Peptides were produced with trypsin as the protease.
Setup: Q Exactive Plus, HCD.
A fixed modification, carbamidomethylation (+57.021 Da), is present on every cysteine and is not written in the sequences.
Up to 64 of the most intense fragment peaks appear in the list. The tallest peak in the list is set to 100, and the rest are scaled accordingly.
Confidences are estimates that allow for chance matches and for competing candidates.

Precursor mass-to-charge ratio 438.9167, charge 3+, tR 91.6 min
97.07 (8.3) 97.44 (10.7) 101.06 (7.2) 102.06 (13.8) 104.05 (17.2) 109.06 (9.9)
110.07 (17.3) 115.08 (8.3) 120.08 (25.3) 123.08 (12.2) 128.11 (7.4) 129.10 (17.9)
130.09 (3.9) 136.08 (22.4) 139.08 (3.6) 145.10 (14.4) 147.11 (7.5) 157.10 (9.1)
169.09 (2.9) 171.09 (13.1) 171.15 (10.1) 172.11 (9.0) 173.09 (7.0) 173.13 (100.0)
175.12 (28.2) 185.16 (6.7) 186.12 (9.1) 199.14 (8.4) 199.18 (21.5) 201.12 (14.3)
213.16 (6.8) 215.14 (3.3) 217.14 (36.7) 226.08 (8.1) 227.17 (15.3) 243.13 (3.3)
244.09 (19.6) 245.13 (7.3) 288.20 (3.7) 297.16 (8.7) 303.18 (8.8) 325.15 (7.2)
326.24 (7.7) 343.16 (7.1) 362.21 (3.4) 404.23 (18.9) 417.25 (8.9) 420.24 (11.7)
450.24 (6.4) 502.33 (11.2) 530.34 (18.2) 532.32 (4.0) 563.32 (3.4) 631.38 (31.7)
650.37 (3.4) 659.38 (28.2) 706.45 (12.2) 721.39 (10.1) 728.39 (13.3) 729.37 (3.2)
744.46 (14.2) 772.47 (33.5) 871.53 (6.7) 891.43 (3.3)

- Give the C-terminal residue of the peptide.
  Arginine, i.e. R.

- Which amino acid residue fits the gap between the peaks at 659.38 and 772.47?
  A difference of 113.09 is observed; it matches leucine or isoleucine (L/I), residue mass 113.08.

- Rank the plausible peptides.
  SLENVLEINKR
Confidence in the match: 99%

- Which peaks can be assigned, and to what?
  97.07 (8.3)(n/a) 97.44 (10.7)(n/a) 101.06 (7.2)(n/a) 102.06 (13.8)(immonium E) 104.05 (17.2)(n/a) 109.06 (9.9)(n/a)
110.07 (17.3)(n/a) 115.08 (8.3)(n/a) 120.08 (25.3)(n/a) 123.08 (12.2)(n/a) 128.11 (7.4)(n/a) 129.10 (17.9)(n/a)
130.09 (3.9)(n/a) 136.08 (22.4)(n/a) 139.08 (3.6)(n/a) 145.10 (14.4)(n/a) 147.11 (7.5)(n/a) 157.10 (9.1)(n/a)
169.09 (2.9)(n/a) 171.09 (13.1)(n/a) 171.15 (10.1)(n/a) 172.11 (9.0)(n/a) 173.09 (7.0)(n/a) 173.13 (100.0)(a(2))
175.12 (28.2)(y(1)) 185.16 (6.7)(n/a) 186.12 (9.1)(n/a) 199.14 (8.4)(n/a) 199.18 (21.5)(n/a) 201.12 (14.3)(b(2))
213.16 (6.8)(n/a) 215.14 (3.3)(n/a) 217.14 (36.7)(n/a) 226.08 (8.1)(n/a) 227.17 (15.3)(n/a) 243.13 (3.3)(n/a)
244.09 (19.6)(n/a) 245.13 (7.3)(n/a) 288.20 (3.7)(n/a) 297.16 (8.7)(n/a) 303.18 (8.8)(n/a) 325.15 (7.2)(int. ENV-18)
326.24 (7.7)(n/a) 343.16 (7.1)(int. ENV) 362.21 (3.4)(n/a) 404.23 (18.9)(n/a) 417.25 (8.9)(y(3)) 420.24 (11.7)(n/a)
450.24 (6.4)(n/a) 502.33 (11.2)(n/a) 530.34 (18.2)(y(4)) 532.32 (4.0)(n/a) 563.32 (3.4)(n/a) 631.38 (31.7)(n/a)
650.37 (3.4)(n/a) 659.38 (28.2)(y(5)) 706.45 (12.2)(n/a) 721.39 (10.1)(n/a) 728.39 (13.3)(n/a) 729.37 (3.2)(n/a)
744.46 (14.2)(n/a) 772.47 (33.5)(y(6)) 871.53 (6.7)(y(7)) 891.43 (3.3)(n/a)

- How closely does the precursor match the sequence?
  Theoretical m/z = 438.9174, thus error = -1.6 ppm.

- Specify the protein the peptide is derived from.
  Disks large homolog 4 (Dlg4, Q62108), residues 654 to 664.